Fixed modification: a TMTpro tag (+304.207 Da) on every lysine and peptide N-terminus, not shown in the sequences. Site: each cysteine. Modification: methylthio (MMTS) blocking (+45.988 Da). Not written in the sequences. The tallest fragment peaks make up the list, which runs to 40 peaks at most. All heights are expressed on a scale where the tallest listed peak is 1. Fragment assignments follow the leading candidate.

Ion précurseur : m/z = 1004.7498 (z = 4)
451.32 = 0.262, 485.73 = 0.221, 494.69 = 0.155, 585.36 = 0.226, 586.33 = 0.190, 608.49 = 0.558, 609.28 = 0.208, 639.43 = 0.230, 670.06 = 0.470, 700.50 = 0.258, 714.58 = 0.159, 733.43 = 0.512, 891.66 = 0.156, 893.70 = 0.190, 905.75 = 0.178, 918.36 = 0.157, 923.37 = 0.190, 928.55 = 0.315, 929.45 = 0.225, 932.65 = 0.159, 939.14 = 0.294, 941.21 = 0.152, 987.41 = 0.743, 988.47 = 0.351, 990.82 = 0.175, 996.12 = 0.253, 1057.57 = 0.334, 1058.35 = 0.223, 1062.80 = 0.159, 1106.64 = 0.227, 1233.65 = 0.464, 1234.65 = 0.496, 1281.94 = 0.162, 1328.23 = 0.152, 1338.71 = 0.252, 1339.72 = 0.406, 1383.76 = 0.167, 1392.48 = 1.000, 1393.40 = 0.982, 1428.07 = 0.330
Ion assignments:
mz,ion
1392.48,y27++
733.43,b4
670.06,y12++
1233.65,b10
1339.72,b25++
1057.57,y9
1428.07,y28++
928.55,y8
700.50,y6
1338.71,y12
585.36,y5
929.45,y8 iso1
714.58,b12++
Top candidate: AEPMPSASSAPPASSLYSSPVNSSAPLAEDIDPELAR
How sure: highly likely, 90%
Chemical formula: C167[13C]7H276N42[15N]2O62S; Monoisotopic mass: 4014.9693 Da; Precursor error: +0.2 ppm; Backbone bonds with an ion: 9 of 36

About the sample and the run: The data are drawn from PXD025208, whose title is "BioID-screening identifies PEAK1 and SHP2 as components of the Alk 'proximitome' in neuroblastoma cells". Species: Homo sapiens. The sample: strain: neuroblastoma cell line expressing inducible ALK-BirA*; material: cells; extract: streptavidin pull-down of biotinylated proteins. Protein cleavage by trypsin. Note that the data were acquired on Orbitrap Fusion Lumos with CID fragmentation. Fragments were measured at unit resolution, so match them within 0.5 m/z.